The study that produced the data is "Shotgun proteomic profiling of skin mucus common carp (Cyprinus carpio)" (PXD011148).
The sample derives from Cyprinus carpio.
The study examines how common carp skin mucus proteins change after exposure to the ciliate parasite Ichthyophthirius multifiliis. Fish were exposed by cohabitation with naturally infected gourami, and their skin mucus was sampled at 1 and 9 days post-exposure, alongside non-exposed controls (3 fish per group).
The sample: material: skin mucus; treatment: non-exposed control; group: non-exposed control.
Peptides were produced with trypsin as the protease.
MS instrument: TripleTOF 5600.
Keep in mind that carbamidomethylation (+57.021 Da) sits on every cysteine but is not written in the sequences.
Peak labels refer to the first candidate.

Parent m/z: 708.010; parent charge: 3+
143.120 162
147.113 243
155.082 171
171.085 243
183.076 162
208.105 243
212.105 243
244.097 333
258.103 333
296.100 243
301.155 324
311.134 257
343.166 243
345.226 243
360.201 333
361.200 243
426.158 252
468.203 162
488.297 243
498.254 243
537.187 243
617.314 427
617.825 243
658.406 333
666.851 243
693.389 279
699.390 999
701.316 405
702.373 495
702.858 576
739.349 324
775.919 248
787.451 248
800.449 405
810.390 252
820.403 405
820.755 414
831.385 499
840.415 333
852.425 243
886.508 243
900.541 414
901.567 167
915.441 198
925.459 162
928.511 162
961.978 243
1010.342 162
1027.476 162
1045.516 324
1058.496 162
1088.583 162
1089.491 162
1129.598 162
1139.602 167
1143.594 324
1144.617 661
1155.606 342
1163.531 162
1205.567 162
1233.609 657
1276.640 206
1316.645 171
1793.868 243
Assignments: 147.11 = y1 +K, 1233.61 = y11, 617.31 = y11++, 666.85 = y12++ +V, 702.37 = y13++ +A, 1793.87 = y16 +DQF, 1205.57 = b11, 183.08 = b2-H2O, 311.13 = b3-H2O, 426.16 = b4-H2O, 915.44 = b17-H2O++, 301.16 = a3
Best candidate: EAQDQFAVTSQNRTEAAQK
P(correct): 0.90
Chemical formula: C87H140N28O34 | Theoretical neutral mass: 2121.0087 Da | Intensity explained: 20% | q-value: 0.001 | Observed mass: 2121.008 Da | Order taken from the database: E1-Q3, D4-F6, T9-Q11, N12-Q18